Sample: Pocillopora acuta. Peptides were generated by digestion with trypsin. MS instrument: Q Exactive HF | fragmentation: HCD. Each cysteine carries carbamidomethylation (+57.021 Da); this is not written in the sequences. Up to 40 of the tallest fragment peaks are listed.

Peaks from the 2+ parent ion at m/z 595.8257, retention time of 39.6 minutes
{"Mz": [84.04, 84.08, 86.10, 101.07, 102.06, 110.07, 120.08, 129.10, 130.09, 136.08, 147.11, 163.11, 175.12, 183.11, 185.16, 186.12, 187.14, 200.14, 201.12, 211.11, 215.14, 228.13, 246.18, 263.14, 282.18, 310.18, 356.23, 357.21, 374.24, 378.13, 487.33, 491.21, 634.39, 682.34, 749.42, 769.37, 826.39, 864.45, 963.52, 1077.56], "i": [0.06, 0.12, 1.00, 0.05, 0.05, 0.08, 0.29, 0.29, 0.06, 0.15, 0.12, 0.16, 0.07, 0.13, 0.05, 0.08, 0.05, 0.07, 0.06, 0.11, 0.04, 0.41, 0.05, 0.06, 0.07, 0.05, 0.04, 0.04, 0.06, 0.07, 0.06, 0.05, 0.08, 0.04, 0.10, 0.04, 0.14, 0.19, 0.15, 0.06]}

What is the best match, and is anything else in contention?
LNVDDFLQVK
How sure: firm

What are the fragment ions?
86.10 imm L/I; 228.13 b2; 120.08 imm F; 129.10 y1-18; 864.45 y7; 963.52 y8; 147.11 y1; 84.08 imm K-17; 211.11 b2-17; 749.42 y6; 634.39 y5; 200.14 a2; 378.13 int(DDF); 374.24 y3; 84.04 imm Q-17; 130.09 y1-17; 487.33 y4; 1077.56 y9; 101.07 imm Q; 246.18 y2; 310.18 b3-17; 357.21 y3-17; 356.23 y3-18